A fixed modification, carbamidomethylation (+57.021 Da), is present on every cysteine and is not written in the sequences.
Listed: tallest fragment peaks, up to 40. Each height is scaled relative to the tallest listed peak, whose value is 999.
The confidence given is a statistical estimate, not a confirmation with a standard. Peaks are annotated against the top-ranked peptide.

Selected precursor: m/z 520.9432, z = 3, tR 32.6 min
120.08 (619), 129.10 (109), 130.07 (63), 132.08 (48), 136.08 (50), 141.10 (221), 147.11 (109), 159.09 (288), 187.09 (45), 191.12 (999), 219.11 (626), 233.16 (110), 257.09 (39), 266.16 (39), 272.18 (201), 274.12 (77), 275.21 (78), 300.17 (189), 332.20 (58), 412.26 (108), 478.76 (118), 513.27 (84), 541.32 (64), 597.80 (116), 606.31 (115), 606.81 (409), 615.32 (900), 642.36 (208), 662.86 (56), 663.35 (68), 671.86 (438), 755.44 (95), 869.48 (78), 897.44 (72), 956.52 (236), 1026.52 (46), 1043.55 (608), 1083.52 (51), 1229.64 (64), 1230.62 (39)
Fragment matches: imm. F 120.08, y1-H2O+ 129.10, y1+ 147.11, imm. W 159.09, a2+ 191.12, b2+ 219.11, int. HK 266.16, int. IW-CO 272.18, int. WS 274.12, y2+ 275.21, int. IW 300.17, b3+ 332.20, y3+ 412.26, y8++ 478.76, y9-H2O++ 513.27, y10-H2O++ 606.31, y10-NH3++ 606.81, y10++ 615.32, y5+ 642.36, y11-H2O++ 662.86, y11-H2O++ isotope 663.35, y11++ 671.86, y6+ 755.44, y7+ 869.48, y8+ 956.52, y9-NH3+ 1026.52, y9+ 1043.55
Best candidate: AFIWSSNLTEHKK
Reliability: high, 99%
Could also be: nothing close
PTMs: none
Calculated mass: 1559.8096 Da
Intensity explained: 88%
Bond coverage: 10 of 12
Order not shown by the fragments: A1-F2, T9-E10

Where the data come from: Recorded for this sample: run type: standard. Fragmentation | HCD. The peptides are synthetic standards.